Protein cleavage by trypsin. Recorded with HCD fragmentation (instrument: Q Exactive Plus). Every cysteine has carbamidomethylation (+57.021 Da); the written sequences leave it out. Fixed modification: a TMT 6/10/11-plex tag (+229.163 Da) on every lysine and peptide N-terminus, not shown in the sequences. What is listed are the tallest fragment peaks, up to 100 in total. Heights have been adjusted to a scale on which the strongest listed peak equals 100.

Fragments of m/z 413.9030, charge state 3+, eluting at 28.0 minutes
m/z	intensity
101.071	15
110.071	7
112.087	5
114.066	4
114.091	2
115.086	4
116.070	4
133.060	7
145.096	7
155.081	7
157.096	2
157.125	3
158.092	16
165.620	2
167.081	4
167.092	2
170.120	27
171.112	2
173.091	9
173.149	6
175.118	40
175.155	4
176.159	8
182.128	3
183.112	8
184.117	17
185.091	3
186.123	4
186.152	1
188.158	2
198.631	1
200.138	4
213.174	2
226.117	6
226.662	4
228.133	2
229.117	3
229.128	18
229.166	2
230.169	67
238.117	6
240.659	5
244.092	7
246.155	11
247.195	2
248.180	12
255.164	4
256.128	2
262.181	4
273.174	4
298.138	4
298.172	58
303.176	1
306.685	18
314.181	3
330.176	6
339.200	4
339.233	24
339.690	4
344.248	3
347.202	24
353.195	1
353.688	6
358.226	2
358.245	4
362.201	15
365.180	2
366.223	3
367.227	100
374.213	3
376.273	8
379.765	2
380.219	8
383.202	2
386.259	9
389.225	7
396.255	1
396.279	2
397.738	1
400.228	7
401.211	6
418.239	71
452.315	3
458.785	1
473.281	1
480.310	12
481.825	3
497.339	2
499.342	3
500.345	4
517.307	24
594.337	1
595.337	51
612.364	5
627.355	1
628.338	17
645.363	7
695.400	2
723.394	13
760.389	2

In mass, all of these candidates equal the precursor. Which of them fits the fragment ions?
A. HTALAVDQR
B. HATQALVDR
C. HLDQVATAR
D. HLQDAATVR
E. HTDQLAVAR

C, HLDQVATAR. b and y ions matched: 4 for A, 3 for B, 15 for C, 9 for D and 4 for E.

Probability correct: 99%
Ions assigned:
* 101.071 = imm. Q
* 110.071 = imm. H
* 112.087 = imm. R-NH3
* 145.096 = int. AT-CO
* 155.081 = int. AT-H2O
* 158.092 = y1-NH3
* 171.112 = int. VA
* 173.091 = int. AT
* 175.118 = y1
* 184.117 = b1++
* 200.138 = int. QV-CO
* 228.133 = int. QV
* 229.117 = int. LD
* 229.128 = y2-NH3
* 230.169 = whole tag
* 240.659 = b2++
* 244.092 = int. DQ
* 246.155 = y2
* 298.172 = b3++
* 314.181 = y6-H2O++
* 330.176 = y3-NH3
* 339.233 = a1
* 347.202 = y3
* 353.195 = b4-H2O++
* 353.688 = b4-NH3++
* 362.201 = b4++
* 367.227 = b1
* 400.228 = y4-H2O
* 401.211 = y4-NH3
* 418.239 = y4
* 452.315 = a2
* 480.310 = b2
* 517.307 = y5
* 595.337 = b3
* 627.355 = y6-H2O
* 628.338 = y6-NH3
* 645.363 = y6
* 695.400 = a4
* 723.394 = b4
* 760.389 = y7